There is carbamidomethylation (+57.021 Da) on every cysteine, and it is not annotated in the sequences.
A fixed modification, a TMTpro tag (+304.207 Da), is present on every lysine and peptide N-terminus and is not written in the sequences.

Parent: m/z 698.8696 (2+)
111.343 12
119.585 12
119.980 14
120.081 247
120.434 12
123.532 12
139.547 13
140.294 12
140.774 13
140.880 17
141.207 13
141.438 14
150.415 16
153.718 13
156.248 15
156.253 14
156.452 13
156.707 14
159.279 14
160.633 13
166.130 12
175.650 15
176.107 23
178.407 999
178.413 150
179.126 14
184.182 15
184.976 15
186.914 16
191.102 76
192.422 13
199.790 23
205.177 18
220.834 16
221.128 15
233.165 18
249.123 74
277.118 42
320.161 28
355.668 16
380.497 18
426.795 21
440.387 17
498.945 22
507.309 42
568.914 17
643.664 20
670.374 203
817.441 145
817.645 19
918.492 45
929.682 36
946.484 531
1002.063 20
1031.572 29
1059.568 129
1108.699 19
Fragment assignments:
191.10  y2 +TA
507.31  b2 +TT
670.37  b3 +Y
817.44  b4 +F
946.48  b5 +E
1059.57  b6 +I
320.16  y3-H2O
918.49  a5
1031.57  a6
221.13  FT-CO internal
249.12  FT internal
277.12  FE internal
120.08  immonium F
Proposed peptides:
1. TTYFEIFTA - confident
Modifications: only the fixed ones | Molecular formula: C61[13C]7H98N10[15N]2O19 | Precursor error: -0.0 ppm | Backbone bonds with an ion: 6 of 8 | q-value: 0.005 | Species: Homo sapiens

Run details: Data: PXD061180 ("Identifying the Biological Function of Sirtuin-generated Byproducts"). The sample was prepared from Homo sapiens. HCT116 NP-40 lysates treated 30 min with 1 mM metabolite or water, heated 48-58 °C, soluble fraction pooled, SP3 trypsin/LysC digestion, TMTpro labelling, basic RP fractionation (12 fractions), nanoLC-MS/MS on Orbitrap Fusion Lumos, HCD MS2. Sample details: strain: HCT116; material: cell lysate; extract: soluble fraction after 48-58 °C heat gradient; multiplexed treatments: water control, O-acetyl-ADP-ribose, ADP-ribose, nicotinamide, NAD, AMP (1 mM each). Digestion protease: trypsin. Mass spectrometer Orbitrap Fusion Lumos, fragmentation HCD.